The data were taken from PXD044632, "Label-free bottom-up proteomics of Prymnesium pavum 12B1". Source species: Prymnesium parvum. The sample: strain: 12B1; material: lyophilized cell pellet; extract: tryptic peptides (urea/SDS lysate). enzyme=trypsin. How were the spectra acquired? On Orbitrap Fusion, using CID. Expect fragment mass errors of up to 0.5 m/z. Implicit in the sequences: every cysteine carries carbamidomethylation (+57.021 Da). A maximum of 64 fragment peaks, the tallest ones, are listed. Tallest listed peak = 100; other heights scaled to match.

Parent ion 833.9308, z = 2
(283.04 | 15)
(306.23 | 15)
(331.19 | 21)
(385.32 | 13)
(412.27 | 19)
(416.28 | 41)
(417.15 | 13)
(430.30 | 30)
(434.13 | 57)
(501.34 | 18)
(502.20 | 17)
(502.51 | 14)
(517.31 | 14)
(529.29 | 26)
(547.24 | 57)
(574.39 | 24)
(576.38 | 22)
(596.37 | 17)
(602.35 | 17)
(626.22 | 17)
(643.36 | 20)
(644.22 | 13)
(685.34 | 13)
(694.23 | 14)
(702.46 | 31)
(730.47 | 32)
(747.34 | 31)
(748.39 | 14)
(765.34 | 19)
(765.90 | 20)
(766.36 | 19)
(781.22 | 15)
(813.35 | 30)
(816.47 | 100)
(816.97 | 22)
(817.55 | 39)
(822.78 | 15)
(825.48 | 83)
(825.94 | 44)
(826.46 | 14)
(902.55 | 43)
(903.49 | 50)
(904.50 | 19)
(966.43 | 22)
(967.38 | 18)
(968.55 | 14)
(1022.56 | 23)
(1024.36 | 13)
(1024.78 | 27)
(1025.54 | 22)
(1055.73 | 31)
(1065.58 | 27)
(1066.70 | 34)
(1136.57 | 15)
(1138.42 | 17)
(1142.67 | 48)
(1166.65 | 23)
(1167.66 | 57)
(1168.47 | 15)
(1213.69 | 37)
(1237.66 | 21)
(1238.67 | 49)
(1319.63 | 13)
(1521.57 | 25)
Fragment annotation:
331.19	y3
412.27	b5-H2O
416.28	y8^2
430.30	b5 or y4
501.34	b6
517.31	y5
574.39	y6
602.35	b7
685.34	y7-NH3
702.46	y7
747.34	b8-H2O
748.39	b8-H2O iso1
765.34	b8
902.55	y9
1065.58	y10
1166.65	y11
1237.66	y12
1319.63	b14-NH3
Candidates, best first:
1) AASSLATYAEQGSVLAK | 0.99
Modifications: none
Calculated monoisotopic mass: 1665.8574 Da
Intensity explained: 24%
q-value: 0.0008
Species: Prymnesium parvum
Observed mass: 1665.847 Da
Order not fixed by the main ion series: A1-L5, S13-V14, L15-K17